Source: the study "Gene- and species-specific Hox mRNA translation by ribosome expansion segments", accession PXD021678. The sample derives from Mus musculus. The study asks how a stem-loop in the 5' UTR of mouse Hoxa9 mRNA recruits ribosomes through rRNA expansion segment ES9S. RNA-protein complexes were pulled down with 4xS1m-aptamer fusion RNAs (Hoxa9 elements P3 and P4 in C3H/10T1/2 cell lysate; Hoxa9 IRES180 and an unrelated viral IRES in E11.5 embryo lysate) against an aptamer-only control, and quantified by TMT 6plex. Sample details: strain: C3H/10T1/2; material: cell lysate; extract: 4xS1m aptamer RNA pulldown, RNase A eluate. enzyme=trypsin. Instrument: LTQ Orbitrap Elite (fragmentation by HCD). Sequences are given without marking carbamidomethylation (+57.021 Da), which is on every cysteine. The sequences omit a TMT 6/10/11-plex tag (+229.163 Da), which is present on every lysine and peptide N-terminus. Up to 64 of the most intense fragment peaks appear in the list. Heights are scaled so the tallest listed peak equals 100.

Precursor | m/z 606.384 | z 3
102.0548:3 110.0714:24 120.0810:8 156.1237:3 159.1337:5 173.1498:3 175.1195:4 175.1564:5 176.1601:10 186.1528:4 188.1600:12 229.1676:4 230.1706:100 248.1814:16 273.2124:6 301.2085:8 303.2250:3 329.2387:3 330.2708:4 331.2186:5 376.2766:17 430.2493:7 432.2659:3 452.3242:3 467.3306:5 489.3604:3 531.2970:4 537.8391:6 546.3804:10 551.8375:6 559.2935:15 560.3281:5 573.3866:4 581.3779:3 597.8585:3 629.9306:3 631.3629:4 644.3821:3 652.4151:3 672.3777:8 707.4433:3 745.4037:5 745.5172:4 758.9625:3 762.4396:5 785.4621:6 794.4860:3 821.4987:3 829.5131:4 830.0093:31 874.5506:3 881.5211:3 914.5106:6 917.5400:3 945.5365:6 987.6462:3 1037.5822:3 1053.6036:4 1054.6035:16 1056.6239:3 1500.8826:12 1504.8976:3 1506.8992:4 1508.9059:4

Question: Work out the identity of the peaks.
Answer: y1 at 376.2766; y2 at 489.3604; y3 at 546.3804; y4^2 at 452.3242; y6^2 at 573.3866; y7^2 at 629.9306; b1 at 301.2085; b2 at 430.2493; b3 at 559.2935; b4 at 672.3777; b5 at 785.4621; b6 at 914.5106; a1 at 273.2124; a3 at 531.2970; a4 at 644.3821; Imm-E at 102.0548; cleaved tag at 230.1706

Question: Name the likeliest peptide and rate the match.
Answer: AEEILEKGLK (very high)

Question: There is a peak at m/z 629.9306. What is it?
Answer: For m/z 629.9306, the assignment is y7^2: the last 7 residues (ILEKGLK), charge 2+.

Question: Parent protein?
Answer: Large ribosomal subunit protein uL5 (Rpl11, Q9CXW4), residues 79 to 88.

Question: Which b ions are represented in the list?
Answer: b1, b2, b3, b4, b5 and b6.